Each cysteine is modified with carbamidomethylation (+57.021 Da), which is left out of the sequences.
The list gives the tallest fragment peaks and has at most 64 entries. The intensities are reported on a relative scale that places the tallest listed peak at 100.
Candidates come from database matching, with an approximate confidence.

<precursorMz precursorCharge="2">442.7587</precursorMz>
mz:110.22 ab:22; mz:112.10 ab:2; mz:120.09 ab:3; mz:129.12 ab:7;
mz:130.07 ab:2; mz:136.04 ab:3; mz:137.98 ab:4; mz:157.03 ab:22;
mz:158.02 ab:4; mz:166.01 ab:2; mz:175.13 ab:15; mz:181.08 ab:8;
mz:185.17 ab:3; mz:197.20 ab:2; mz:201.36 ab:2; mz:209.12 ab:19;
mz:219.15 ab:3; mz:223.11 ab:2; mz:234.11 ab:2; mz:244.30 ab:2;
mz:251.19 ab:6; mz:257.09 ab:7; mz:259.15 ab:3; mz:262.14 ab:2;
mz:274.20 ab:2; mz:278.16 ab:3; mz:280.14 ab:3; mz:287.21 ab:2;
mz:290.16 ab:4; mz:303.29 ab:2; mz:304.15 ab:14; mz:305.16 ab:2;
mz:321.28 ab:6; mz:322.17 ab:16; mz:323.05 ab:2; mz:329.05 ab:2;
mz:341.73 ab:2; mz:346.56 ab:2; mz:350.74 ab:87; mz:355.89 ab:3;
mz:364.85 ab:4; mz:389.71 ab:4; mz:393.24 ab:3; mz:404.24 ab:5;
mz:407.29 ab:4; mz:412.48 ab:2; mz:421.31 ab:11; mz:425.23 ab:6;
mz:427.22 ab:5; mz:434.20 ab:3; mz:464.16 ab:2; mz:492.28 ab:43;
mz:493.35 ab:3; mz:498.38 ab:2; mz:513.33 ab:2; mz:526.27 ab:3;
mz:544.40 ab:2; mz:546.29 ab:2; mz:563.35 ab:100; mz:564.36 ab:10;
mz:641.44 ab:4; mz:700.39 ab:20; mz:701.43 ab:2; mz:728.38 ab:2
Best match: ALHAAFVR - 0.99
Mods: none
Chemical formula: C41H65N13O9
Share of listed intensity explained: 71%
Bond coverage: 6 of 7
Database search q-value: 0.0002
From protein: Gamma-glutamyl phosphate reductase (proA, A0ABU5LLV0)
Position in protein: 163-170
Precursor neutral mass: 883.503 Da
Identified fragments: y1 175.13 | y2 274.20 | y3 421.31 | y4 492.28 | y5 563.35 | y6 700.39 | y6²⁺ 350.74 | b2 185.17 | b3 322.17 | b4 393.24 | y3-NH3 404.24 | y5-NH3 546.29 | b3-H2O 304.15 | y1-H2O or a2 157.03 | imm. H 110.22 | imm. F 120.09 | y4 isotope 493.35 | y5 isotope 564.36 | y6 isotope 701.43

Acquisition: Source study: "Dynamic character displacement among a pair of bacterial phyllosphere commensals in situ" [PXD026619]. The study covers Rhizobium sp. Leaf68 and Sphingomonas sp. Leaf257. The digesting enzyme was trypsin. Measured on Orbitrap Fusion (HCD). The fragment scans are low resolution (about ±0.5 m/z).